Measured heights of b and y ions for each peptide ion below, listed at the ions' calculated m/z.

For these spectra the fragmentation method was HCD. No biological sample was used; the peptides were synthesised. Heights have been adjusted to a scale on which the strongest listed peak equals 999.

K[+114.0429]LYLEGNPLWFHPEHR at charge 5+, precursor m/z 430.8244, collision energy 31
175.12; 190 (y_1)
269.64; 150 (y_4++)
312.18; 240 (y_2)
338.17; 380 (y_5++)
356.23; 200 (b_2)
406.88; 160 (y_9+++)
411.70; 100 (y_6++)
441.22; 60 (y_3)
504.74; 579 (y_7++)
519.29; 250 (b_3)
538.27; 999 (y_4)
561.29; 100 (y_8++)
609.81; 250 (y_9++)
632.38; 140 (b_4)
675.33; 390 (y_5)
695.34; 60 (y_11++)
761.42; 80 (b_5)
818.44; 160 (b_6)
822.40; 240 (y_6)
932.48; 20 (b_7)
1008.48; 150 (y_7)

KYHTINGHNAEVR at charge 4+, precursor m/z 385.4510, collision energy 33
175.12; 519 (y_1)
215.12; 80 (b_3++)
265.64; 40 (b_4++)
274.19; 999 (y_2)
292.17; 40 (b_2)
294.66; 10 (y_5++)
317.83; 30 (b_8+++)
355.85; 30 (b_9+++)
363.19; 380 (y_6++)
391.70; 200 (y_7++)
403.23; 460 (y_3)
407.71; 20 (b_7++)
416.55; 130 (y_11+++)
429.22; 130 (b_3)
448.72; 430 (y_8++)
470.90; 60 (y_12+++)
474.27; 500 (y_4)
476.24; 30 (b_8++)
505.26; 140 (y_9++)
530.27; 40 (b_4)
533.26; 20 (b_9++)
555.79; 90 (y_10++)
588.31; 589 (y_5)
725.37; 40 (y_6)
782.39; 60 (y_7)
814.42; 10 (b_7)
896.43; 60 (y_8)

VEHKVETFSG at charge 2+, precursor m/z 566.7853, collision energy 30
163.07; 999 (y_2)
229.12; 350 (b_2)
310.14; 200 (y_3)
361.70; 30 (b_6++)
366.18; 250 (b_3)
411.19; 60 (y_4)
412.22; 160 (b_7++)
452.73; 869 (y_8++)
485.75; 390 (b_8++)
494.27; 260 (b_4)
517.25; 270 (y_9++)
529.27; 270 (b_9++)
593.34; 130 (b_5)
722.38; 260 (b_6)
767.39; 210 (y_7)
823.43; 280 (b_7)
904.45; 380 (y_8)
970.50; 280 (b_8)
1033.49; 70 (y_9)

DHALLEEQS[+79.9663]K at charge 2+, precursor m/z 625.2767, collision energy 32
147.11; 30 (y_1)
253.09; 999 (b_2)
314.11; 30 (y_2)
324.13; 599 (b_3)
437.21; 220 (b_4)
550.30; 90 (b_5)
571.21; 10 (y_4)
679.34; 90 (b_6)
700.25; 30 (y_5)
808.38; 50 (b_7)
813.34; 60 (y_6)
926.42; 70 (y_7)
936.44; 20 (b_8)
997.46; 110 (y_8)

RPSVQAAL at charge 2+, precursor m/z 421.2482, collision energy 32
132.10; 460 (y_1)
203.14; 210 (y_2)
254.16; 60 (b_2)
284.66; 250 (b_5++)
320.18; 130 (b_6++)
341.19; 40 (b_3)
355.70; 20 (b_7++)
440.26; 300 (b_4)
568.32; 679 (b_5)
639.36; 999 (b_6)
710.39; 430 (b_7)

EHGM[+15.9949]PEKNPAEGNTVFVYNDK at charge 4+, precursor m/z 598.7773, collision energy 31
147.11; 90 (y_1)
262.14; 60 (y_2)
267.11; 140 (b_2)
324.13; 20 (b_3)
376.18; 150 (y_3)
393.20; 50 (y_6++)
470.20; 80 (b_8++)
471.17; 100 (b_4)
503.55; 120 (b_14+++)
518.73; 10 (b_9++)
539.25; 450 (y_4)
554.25; 80 (b_10++)
618.77; 90 (b_11++)
638.31; 250 (y_5)
647.28; 80 (b_12++)
697.26; 20 (b_6)
704.30; 120 (b_13++)
754.83; 90 (b_14++)
785.38; 999 (y_6)
825.36; 20 (b_7)
884.45; 70 (y_7)

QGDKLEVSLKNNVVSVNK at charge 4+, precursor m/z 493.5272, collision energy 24
147.11; 71 (y_1)
261.16; 107 (y_2)
273.67; 107 (y_5++)
360.22; 71 (y_3)
442.91; 71 (b_12+++)
447.26; 892 (y_4)
475.93; 107 (b_13+++)
501.29; 36 (y_9++)
546.32; 999 (y_5)
557.83; 71 (y_10++)
601.35; 392 (y_11++)
615.01; 178 (y_17+++)
650.88; 178 (y_12++)
663.85; 250 (b_12++)
713.39; 143 (b_13++)

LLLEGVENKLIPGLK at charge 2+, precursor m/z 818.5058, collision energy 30
147.11; 90 (y_1)
227.18; 320 (b_2)
340.26; 70 (b_3)
414.27; 999 (y_4)
469.30; 50 (b_4)
527.36; 120 (y_5)
640.44; 70 (y_6)
648.88; 70 (y_12++)
705.42; 260 (y_13++)
754.43; 80 (b_7)
882.58; 130 (y_8)
996.57; 100 (b_9)
1011.62; 170 (y_9)
1109.66; 80 (b_10)
1110.69; 90 (y_10)
1167.71; 270 (y_11)
1222.74; 220 (b_11)
1296.75; 170 (y_12)
1409.84; 100 (y_13)

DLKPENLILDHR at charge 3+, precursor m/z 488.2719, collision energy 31
156.59; 20 (y_2++)
175.12; 150 (y_1)
229.12; 40 (b_2)
270.65; 70 (y_4++)
312.18; 509 (y_2)
327.19; 40 (y_5++)
349.18; 40 (b_6++)
357.21; 10 (b_3)
405.72; 20 (b_7++)
427.20; 230 (y_3)
540.29; 999 (y_4)
553.80; 170 (y_9++)
583.31; 70 (b_5)
617.85; 90 (y_10++)
653.37; 310 (y_5)
697.35; 360 (b_6)
766.46; 30 (y_6)
810.44; 330 (b_7)
880.50; 60 (y_7)
923.52; 40 (b_8)
1009.54; 20 (y_8)
1106.60; 20 (y_9)

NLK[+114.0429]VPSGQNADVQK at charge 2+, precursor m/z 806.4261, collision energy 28
228.13; 10 (b_2)
275.17; 20 (y_2)
374.24; 20 (y_3)
470.27; 240 (b_3)
489.27; 20 (y_4)
522.26; 20 (y_10++)
569.34; 260 (b_4)
674.35; 20 (y_6)
692.86; 40 (y_12++)
749.40; 30 (y_13++)
859.43; 30 (y_8)
946.46; 30 (y_9)
1043.51; 999 (y_10)
1142.58; 240 (y_11)
1337.68; 10 (b_12)
1384.72; 30 (y_12)

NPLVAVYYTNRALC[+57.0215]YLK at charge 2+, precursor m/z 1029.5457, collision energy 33
147.11; 120 (y_1)
212.10; 440 (b_2)
260.20; 110 (y_2)
325.19; 999 (b_3)
423.26; 120 (y_3)
424.26; 480 (b_4)
495.29; 559 (b_5)
583.29; 180 (y_4)
594.36; 230 (b_6)
817.92; 140 (y_13++)
818.42; 110 (b_14++)
867.46; 120 (y_14++)
924.00; 40 (y_15++)
972.52; 170 (y_16++)
1021.54; 130 (b_9)
1037.56; 40 (y_8)
1138.60; 210 (y_9)
1301.67; 370 (y_10)
1464.73; 579 (y_11)
1475.80; 40 (b_13)
1563.80; 290 (y_12)
1634.84; 529 (y_13)
1635.83; 370 (b_14)
1733.90; 50 (y_14)

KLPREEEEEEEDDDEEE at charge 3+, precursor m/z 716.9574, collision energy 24
148.06; 609 (y_1)
242.19; 40 (b_2)
277.10; 160 (y_2)
506.26; 40 (b_8++)
570.78; 50 (b_9++)
635.30; 90 (b_10++)
699.82; 110 (b_11++)
757.34; 140 (b_12++)
814.85; 210 (b_13++)
872.36; 629 (b_14++)
936.88; 999 (b_15++)
1001.41; 719 (b_16++)
1011.51; 20 (b_8)

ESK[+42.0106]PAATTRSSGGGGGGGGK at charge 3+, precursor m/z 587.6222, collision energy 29
387.19; 40 (b_3)
517.75; 20 (y_13++)
568.28; 80 (y_14++)
603.28; 10 (y_9)
603.79; 100 (y_15++)
639.31; 80 (y_16++)
687.84; 999 (y_17++)
772.89; 30 (y_18++)